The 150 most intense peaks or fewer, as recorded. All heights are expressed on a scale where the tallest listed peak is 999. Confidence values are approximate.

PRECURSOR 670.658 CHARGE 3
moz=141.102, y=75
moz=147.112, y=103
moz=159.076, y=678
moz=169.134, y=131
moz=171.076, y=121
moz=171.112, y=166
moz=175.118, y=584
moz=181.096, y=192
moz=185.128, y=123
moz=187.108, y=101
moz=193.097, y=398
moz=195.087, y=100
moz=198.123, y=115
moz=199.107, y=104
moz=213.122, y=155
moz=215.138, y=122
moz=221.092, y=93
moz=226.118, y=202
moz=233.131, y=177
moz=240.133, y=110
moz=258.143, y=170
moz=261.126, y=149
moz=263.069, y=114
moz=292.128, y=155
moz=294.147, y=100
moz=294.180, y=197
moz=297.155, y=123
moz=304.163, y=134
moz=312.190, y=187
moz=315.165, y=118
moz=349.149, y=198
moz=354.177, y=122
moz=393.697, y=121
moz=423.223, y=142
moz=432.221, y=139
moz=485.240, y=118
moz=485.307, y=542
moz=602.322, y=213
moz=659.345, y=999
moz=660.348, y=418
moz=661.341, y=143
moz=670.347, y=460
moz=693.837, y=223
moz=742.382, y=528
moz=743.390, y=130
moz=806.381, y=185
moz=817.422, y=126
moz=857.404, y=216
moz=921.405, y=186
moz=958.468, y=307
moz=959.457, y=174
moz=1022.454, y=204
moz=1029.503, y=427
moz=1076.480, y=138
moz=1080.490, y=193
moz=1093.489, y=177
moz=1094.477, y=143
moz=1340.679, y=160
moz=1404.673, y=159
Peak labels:
159.076: b2
175.118: y1
240.133: b3-H2O
258.143: b3
294.180: int(PTL-H2O)
297.155: b4-H2O
304.163: y2
312.190: int(PTL)
315.165: b4
349.149: int(GYQ)
432.221: y3
602.322: y5
659.345: y6
660.348: y6 iso1
693.837: y13-H2O²⁺
742.382: y7-CH4SO
743.390: y7-CH4SO iso1
806.381: y7
857.404: y8-CH4SO
921.405: y8
1022.454: y9
1093.489: y10
1340.679: y13-CH4SO
1404.673: y13
Peptide: SAVGYQPTLATDM(ox)GGLQER
Match confidence: confident
PTMs: oxidation on M13
Formula: C84H136N24O31S
Explained intensity: 51%
Bond coverage: 13 of 18
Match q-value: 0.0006
Protein: ATP synthase subunit beta (PANT1444_LOCUS20575, A0A7S0I4T9)
Protein's organism: Phaeocystis antarctica
Termini: one end was not made by the enzyme
Residues the ladder does not order: S1-A2, Y5-Q6, P7-L9, G15-L16

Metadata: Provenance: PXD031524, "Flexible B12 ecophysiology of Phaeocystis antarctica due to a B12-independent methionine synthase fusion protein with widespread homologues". Material from Phaeocystis antarctica was analysed. Tryptic digests of culture proteins; trap and C18 reverse-phase nano-LC (140 min gradient) on a Q Exactive Orbitrap, data-dependent top-10 MS2, label-free. Proteins were cut into peptides with trypsin. The instrument used was Q Exactive.